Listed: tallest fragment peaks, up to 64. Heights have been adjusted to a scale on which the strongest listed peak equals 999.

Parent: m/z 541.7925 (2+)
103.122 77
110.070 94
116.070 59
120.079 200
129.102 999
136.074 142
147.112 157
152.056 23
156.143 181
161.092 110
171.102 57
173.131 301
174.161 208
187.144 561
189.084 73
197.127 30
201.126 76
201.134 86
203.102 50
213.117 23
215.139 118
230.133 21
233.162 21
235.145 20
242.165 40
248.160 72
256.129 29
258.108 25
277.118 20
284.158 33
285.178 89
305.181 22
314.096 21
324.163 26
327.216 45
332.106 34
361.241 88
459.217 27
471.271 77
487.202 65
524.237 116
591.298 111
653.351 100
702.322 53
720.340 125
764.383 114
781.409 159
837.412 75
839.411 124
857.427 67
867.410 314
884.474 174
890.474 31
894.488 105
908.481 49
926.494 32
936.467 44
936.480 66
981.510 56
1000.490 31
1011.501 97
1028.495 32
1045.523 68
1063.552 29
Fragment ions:
129.102,y1-18
136.074,imm Y
147.112,y1
161.092,a2
189.084,b2
248.160,y2
284.158,b3-18
361.241,y3
653.351,y5
764.383,y6-17
781.409,y6
894.488,y7
936.467,b8
981.510,y8
Sequence: TSLQEYLTK (confident)
Error: +4.5 ppm
Explained intensity: 34%
Bond coverage: 7 of 8

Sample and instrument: Proteins were cut into peptides with trypsin.